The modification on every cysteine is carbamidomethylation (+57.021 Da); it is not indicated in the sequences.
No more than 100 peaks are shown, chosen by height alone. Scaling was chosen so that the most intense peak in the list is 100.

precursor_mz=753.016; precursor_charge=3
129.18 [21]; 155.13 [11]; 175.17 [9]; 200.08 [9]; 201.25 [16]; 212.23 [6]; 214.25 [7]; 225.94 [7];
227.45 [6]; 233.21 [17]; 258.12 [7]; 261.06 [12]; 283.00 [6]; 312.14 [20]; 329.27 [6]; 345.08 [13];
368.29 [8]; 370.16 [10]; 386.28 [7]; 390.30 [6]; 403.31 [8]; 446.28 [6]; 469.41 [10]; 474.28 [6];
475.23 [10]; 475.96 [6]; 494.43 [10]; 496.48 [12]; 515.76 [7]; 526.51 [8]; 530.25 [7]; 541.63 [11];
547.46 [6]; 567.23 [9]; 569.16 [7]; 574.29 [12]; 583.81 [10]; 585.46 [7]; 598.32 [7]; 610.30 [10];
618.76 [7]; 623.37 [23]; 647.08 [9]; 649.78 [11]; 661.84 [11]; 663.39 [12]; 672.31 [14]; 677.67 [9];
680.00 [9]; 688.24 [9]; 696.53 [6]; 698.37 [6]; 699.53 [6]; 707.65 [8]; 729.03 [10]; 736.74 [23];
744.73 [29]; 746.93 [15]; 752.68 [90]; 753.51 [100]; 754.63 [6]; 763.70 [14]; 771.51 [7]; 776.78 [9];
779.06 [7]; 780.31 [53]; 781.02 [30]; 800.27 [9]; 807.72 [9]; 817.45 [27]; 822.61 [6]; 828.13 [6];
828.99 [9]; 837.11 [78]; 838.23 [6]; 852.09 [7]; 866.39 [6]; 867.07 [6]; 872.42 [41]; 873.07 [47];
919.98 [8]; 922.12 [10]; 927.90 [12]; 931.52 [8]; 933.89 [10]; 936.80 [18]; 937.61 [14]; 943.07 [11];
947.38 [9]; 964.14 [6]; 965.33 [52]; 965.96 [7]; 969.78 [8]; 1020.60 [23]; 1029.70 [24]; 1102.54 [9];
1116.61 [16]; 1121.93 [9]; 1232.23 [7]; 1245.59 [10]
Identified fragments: y1 = 175.17 | y8²⁺ = 526.51 | y10²⁺ = 663.39 | y11²⁺ = 736.74 | y12²⁺ = 780.31 | y13²⁺ = 837.11 | y14²⁺ = 872.42 | y16²⁺ = 965.33 | y17²⁺ = 1029.70 | b2 = 129.18 | b3 = 200.08 | b4 = 329.27 | b5 = 386.28 | b7 = 585.46 | b8 = 698.37 | y13-H2O²⁺ = 828.13 | b7-H2O = 567.23
Proposed sequence: AGAEGQAISFCNDEERAYLR
Probability correct: 99%
Calculated mass: 2256.0229 Da | Share of listed intensity explained: 26% | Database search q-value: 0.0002 | Organism: Methylorubrum extorquens | Measured neutral mass: 2256.026 Da | Residues whose order the peaks leave open: A1-G2, C11-N12, D13-L19

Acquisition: The biological source of the sample is Methylorubrum extorquens PA1. Sample details: strain: PA1; material: bacterial cells. Protease for the digest: trypsin. Tandem mass spectra were obtained on Orbitrap Fusion by means of HCD fragmentation. Fragment masses are of low resolution, good to about 0.5 m/z.